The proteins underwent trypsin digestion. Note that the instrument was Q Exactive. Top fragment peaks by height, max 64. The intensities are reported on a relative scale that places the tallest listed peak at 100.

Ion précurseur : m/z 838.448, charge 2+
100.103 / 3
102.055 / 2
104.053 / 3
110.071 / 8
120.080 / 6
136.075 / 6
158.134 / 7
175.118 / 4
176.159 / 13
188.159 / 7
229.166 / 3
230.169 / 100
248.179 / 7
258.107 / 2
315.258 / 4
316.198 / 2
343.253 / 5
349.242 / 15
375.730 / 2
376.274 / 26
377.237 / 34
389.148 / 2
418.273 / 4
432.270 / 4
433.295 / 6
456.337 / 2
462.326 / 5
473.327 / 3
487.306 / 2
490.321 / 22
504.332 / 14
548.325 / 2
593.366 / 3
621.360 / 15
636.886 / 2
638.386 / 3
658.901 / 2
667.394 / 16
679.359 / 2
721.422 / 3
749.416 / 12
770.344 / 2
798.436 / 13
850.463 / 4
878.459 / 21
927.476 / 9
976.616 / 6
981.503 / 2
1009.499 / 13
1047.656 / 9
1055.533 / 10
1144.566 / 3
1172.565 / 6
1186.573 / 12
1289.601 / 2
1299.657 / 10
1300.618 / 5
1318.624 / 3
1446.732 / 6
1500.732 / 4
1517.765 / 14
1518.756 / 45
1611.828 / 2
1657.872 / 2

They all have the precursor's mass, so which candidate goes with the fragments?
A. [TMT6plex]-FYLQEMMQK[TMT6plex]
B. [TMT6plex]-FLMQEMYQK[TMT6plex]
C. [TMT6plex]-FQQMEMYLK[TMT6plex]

[TMT6plex]-FLMQEMYQK[TMT6plex] (B).

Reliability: 99%
Labelled peaks: 102.055: immonium E, 104.053: immonium M, 120.080: immonium F, 136.075: immonium Y, 230.169: intact tag, 258.107: int(QE), 349.242: a1, 376.274: y1, 377.237: b1, 389.148: int(MQE), 462.326: a2, 487.306: y2-17, 490.321: b2, 504.332: y2, 593.366: a3, 621.360: b3, 667.394: y3, 721.422: a4, 749.416: b4, 798.436: y4, 850.463: a5, 878.459: b5, 927.476: y5, 981.503: a6, 1009.499: b6, 1055.533: y6, 1144.566: a7, 1172.565: b7, 1186.573: y7, 1299.657: y8, 1300.618: b8